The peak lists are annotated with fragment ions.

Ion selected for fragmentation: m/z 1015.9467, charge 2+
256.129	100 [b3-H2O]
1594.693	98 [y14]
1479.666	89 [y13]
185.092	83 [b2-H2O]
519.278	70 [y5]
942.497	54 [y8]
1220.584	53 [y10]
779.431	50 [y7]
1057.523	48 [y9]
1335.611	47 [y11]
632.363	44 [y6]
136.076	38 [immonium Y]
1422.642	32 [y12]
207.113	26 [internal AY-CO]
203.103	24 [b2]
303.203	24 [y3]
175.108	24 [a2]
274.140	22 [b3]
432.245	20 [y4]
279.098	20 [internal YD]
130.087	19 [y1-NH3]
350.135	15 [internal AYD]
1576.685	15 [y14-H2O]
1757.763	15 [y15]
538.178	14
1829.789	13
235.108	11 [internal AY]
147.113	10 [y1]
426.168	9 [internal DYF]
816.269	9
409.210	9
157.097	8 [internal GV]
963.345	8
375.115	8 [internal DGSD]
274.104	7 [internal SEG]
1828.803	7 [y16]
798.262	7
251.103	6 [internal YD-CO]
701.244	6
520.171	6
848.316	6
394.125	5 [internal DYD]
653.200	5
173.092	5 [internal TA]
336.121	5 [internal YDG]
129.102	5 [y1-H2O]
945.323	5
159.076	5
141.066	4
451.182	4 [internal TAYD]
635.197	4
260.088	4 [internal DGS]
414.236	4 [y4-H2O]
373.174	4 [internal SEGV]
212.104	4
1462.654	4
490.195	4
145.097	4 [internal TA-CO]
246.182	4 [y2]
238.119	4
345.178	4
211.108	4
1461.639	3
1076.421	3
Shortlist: {"TTAYDGSDYDYFLSEGVK": "99%"}
Molecular formula: C91H127N19O34
Calculated monoisotopic mass: 2029.8793 Da
Matched intensity: 90%
Backbone bonds with an ion: 16 of 17
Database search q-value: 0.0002
From protein: Nidogen-1 isoform X1 (LOC113497286, A0A7E5VWB2)
Position in protein: 1371-1388
Precursor neutral mass: 2029.879 Da
Order taken from the database: none

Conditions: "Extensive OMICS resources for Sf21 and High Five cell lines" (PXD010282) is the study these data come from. Species in the dataset: Spodoptera frugiperda and Trichoplusia ni. The proteins were cleaved with trypsin. These are deconvoluted peaks, so an ion of higher charge, the precursor included, can appear at its 1+ m/z.